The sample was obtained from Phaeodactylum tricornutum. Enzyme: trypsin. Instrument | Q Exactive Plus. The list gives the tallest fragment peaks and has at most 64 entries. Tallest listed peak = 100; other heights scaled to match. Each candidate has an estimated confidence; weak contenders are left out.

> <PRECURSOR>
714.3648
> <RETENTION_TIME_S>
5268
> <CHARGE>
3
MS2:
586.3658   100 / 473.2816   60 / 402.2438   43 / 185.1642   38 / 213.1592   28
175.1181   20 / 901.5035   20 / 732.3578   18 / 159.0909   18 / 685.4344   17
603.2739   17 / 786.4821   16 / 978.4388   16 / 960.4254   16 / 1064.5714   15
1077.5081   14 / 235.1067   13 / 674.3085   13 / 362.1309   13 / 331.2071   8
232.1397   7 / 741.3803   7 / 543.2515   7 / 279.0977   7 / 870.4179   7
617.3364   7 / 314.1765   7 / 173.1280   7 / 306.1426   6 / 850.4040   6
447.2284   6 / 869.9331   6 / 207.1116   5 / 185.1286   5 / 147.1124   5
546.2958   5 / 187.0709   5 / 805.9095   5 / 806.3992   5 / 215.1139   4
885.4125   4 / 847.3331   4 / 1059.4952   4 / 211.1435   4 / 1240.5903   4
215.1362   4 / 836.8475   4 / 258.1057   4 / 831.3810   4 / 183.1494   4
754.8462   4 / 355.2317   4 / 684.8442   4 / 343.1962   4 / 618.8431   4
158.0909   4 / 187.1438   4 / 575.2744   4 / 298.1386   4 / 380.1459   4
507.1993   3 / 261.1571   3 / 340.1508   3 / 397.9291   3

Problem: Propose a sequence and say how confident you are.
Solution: VLFSDGTEEVYDTVLAAVGR (confidence 0.99)

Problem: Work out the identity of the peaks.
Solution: y1-NH3 = 158.0909, y1 = 175.1181, int LA = 185.1286, a2 = 185.1642, int FS-CO = 207.1116, b2 = 213.1592, y2-NH3 = 215.1139, y2 = 232.1397, int FS = 235.1067, int LF = 261.1571, int YD = 279.0977, y3 = 331.2071, int VLAA = 355.2317, int YDT-H2O = 362.1309, int YDT = 380.1459, y4 = 402.2438, y5 = 473.2816, y6 = 586.3658, y7 = 685.4344, y8 = 786.4821, b8-H2O = 831.3810, y9 = 901.5035, b9-H2O = 960.4254, b9 = 978.4388, b10-H2O = 1059.4952, y10 = 1064.5714, b10 = 1077.5081

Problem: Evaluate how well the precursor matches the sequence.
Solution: By calculation the m/z is 714.3635, which means an error of +1.8 ppm.

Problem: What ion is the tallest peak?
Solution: The ion y6 gives the peak at m/z 586.3658; it corresponds to the last 6 residues (LAAVGR), charge 1+.